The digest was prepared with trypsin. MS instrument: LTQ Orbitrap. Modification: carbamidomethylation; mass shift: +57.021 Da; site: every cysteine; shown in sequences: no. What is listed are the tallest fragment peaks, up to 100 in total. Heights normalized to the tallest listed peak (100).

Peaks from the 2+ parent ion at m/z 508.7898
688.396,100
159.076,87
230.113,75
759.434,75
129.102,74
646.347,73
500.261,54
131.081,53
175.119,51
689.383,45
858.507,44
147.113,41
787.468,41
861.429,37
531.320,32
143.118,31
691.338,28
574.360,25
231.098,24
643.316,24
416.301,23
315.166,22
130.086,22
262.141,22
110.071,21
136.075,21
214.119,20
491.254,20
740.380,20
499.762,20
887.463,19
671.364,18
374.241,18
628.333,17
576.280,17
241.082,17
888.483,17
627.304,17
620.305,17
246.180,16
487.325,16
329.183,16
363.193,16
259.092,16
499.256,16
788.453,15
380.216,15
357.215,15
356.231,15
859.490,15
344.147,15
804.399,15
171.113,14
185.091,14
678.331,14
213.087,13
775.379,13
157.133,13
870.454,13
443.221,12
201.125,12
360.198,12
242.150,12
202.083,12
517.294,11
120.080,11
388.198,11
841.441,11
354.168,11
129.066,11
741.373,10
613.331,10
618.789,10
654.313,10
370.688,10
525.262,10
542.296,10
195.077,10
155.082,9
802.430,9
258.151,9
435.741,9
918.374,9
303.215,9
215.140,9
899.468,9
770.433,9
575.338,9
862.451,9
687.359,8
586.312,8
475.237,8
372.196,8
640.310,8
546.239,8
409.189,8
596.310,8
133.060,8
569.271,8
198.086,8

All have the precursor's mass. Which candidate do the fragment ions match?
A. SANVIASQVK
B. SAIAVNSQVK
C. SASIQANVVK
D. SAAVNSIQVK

Option D, SAAVNSIQVK. b and y ions matched to peaks: 6 for A, 6 for B, 5 for C and 13 for D.

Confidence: 99%
Peak identities: 147.113 = y_1+, 246.180 = y_2+, 374.241 = y_3+, 487.325 = y_4+, 574.360 = y_5+, 688.396 = y_6+, 787.468 = y_7+, 858.507 = y_8+, 159.076 = b_2+, 230.113 = b_3+, 329.183 = b_4+, 443.221 = b_5+, 870.454 = b_9+, 129.102 = y_1-H2O+, 130.086 = y_1-NH3+, 356.231 = y_3-H2O+, 357.215 = y_3-NH3+, 671.364 = y_6-NH3+, 770.433 = y_7-NH3+, 131.081 = a_2+, 242.150 = internal AAV, 315.166 = internal NSI